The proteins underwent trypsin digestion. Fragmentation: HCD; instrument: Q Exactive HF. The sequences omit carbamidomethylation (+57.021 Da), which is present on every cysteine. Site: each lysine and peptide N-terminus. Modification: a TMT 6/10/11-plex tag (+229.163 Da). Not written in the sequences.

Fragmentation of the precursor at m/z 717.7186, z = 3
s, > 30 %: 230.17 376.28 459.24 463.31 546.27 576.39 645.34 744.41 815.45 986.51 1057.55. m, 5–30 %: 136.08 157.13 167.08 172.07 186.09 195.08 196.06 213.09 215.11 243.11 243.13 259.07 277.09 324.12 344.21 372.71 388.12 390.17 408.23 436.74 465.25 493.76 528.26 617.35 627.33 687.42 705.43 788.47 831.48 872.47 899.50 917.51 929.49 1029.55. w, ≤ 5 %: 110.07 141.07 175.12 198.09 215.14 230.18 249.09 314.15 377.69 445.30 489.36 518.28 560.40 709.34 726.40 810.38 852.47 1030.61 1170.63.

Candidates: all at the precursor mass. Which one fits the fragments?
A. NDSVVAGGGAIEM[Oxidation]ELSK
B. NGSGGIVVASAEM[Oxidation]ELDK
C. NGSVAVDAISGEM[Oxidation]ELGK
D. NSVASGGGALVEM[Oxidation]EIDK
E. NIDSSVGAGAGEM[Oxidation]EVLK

A (NDSVVAGGGAIEM[Oxidation]ELSK).

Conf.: very strong, 99%
Explained peaks:
172.07 → internal GGG
186.09 → internal AGG
215.14 → internal IE-CO
230.17 → whole tag
243.11 → internal AGGG
243.13 → internal IE
249.09 → internal EM[Oxidation]-CO
259.07 → internal EM[Oxidation]-H2O
277.09 → internal EM[Oxidation]
344.21 → b1
376.28 → y1
390.17 → internal IEM[Oxidation]
445.30 → y2-H2O
459.24 → b2
463.31 → y2
518.28 → a3
528.26 → b3-H2O
546.27 → b3
576.39 → y3
617.35 → a4
627.33 → b4-H2O
645.34 → b4
687.42 → y4-H2O
705.43 → y4
726.40 → b5-H2O
744.41 → b5
788.47 → y5-CH4SO
815.45 → b6
852.47 → y5
872.47 → b7
917.51 → y6-CH4SO
929.49 → b8
986.51 → b9
1029.55 → a10
1057.55 → b10
1170.63 → b11